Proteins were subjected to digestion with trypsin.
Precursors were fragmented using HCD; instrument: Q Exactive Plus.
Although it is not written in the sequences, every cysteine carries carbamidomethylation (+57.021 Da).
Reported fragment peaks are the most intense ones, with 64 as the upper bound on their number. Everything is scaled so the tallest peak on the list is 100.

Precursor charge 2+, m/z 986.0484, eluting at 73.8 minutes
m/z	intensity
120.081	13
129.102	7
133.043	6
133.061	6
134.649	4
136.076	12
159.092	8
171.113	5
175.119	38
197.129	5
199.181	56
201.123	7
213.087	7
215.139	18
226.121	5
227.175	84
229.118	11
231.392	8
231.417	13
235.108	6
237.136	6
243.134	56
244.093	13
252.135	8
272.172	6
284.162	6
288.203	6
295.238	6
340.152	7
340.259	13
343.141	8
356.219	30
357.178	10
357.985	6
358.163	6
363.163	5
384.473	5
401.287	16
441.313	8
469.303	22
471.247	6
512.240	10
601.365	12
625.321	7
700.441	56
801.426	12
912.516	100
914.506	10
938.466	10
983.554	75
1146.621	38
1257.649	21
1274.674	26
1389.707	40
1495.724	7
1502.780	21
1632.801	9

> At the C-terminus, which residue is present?
It is arginine (R).

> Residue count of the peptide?
17 residues long.

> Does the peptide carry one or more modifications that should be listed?
The answer is no.

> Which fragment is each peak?
175.119 = y1 +R, 288.203 = y2 +I, 401.287 = y3 +L, 601.365 = y5 +AE, 700.441 = y6 +V, 912.516 = y8 +PD, 983.554 = y9 +A, 1146.621 = y10 +Y, 1274.674 = y11 +Q, 1389.707 = y12 +D, 1502.780 = y13 +L, 227.175 = b2 +LL, 340.259 = b3 +L, 469.303 = b4 +E, 1257.649 = y11-17, 199.181 = a2, 171.113 = int VA, 201.123 = int LD-28, 213.087 = int PD, 215.139 = int LE-28, 229.118 = int LD, 235.108 = int YA, 243.134 = int LE, 244.093 = int DQ, 340.152 = int ELD-18, 356.219 = int LLE, 357.178 = int LDQ, 358.163 = int ELD, 363.163 = int QYA, 471.247 = int LELD, 512.240 = int PDVAE, 625.321 = int PDVAEL, 136.076 = Y immonium

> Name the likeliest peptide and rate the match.
LLLELDQYAPDVAELIR
ID confidence: 0.99

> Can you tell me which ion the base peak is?
The ion observed at m/z 912.516 is y8. It represents the last 8 residues (PDVAELIR), charge 1+.